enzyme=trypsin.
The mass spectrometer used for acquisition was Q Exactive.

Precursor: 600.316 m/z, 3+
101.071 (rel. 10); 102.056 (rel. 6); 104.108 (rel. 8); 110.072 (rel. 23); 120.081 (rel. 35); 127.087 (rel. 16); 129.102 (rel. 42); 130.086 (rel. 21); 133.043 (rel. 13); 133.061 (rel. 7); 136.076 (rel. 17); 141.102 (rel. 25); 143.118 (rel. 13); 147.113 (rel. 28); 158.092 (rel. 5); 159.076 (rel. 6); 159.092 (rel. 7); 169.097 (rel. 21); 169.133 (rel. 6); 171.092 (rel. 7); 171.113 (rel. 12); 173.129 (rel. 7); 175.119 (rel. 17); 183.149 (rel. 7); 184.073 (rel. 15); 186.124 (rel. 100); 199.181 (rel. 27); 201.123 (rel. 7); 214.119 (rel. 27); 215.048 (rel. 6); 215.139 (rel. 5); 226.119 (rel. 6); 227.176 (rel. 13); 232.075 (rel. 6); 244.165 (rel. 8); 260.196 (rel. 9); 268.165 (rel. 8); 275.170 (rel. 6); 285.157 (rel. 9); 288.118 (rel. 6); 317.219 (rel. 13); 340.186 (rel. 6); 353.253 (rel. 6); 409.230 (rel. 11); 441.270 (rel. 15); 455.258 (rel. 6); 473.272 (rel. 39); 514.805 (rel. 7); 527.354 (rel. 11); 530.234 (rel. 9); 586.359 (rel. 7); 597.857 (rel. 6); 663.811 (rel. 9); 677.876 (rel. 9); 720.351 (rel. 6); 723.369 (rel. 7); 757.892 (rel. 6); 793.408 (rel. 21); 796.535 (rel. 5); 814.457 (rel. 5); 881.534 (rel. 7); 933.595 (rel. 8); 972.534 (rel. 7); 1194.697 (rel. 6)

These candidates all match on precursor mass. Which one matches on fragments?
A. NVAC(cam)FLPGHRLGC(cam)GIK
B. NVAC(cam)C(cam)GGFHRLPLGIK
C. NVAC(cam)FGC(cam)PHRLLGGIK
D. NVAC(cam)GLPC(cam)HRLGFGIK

Select B (NVAC(cam)C(cam)GGFHRLPLGIK). Number of matched b and y ions: 8 for A, 13 for B, 9 for C and 8 for D.

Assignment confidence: strong
Ion assignments: immonium H (110.072); immonium F (120.081); y1-H2O (129.102); y1-NH3 (130.086); immonium C(cam) (133.043); y1 (147.113); a2 (186.124); b2 (214.119); y2 (260.196); PLG internal (268.165); b3 (285.157); y3 (317.219); y5 (527.354); y11++ (597.857); y12++ (677.876); y13++ (757.892); y14++ (793.408); y7 (796.535); y8 (933.595); y11 (1194.697)